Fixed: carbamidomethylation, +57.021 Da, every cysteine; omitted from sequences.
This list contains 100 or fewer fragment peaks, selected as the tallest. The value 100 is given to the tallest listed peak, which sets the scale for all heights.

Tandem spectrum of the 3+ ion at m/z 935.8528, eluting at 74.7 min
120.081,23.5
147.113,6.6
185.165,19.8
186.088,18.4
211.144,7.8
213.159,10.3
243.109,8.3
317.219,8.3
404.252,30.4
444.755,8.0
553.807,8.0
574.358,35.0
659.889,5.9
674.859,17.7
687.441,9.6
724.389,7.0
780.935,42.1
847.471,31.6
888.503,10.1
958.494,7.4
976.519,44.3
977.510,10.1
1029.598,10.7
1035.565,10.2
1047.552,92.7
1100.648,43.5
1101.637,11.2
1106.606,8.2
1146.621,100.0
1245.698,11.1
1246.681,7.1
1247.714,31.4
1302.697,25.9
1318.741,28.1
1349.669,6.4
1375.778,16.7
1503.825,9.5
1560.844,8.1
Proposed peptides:
- VLPLLLHGDAAFAGQGVVAECLGLSGLK, 0.99
Modifications: only the fixed ones
Calculated monoisotopic mass: 2804.5259 Da
Error: +3.8 ppm
Explained intensity: 87%
Protein: 2-oxoglutarate dehydrogenase E1 component (sucA, Q57AX5)
Location: 405-432
Ions assigned:
120.081	imm F
147.113	y1
185.165	a2
186.088	GQ internal
211.144	LP internal
213.159	b2
243.109	GQG internal
317.219	y3
404.252	y4
574.358	y6
659.889	b13^2
687.441	y7
780.935	b16^2
847.471	y8
958.494	y9-18
976.519	y9
1029.598	b10
1047.552	y10
1100.648	b11
1146.621	y11
1245.698	y12
1247.714	b12
1302.697	y13
1318.741	b13
1375.778	b14
1503.825	b15
1560.844	b16

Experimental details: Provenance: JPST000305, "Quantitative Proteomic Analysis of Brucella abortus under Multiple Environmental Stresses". This one is from Brucella abortus. Sample details: strain: 104-M; material: cells. Digestion was done with trypsin. Spectra were acquired on Q Exactive.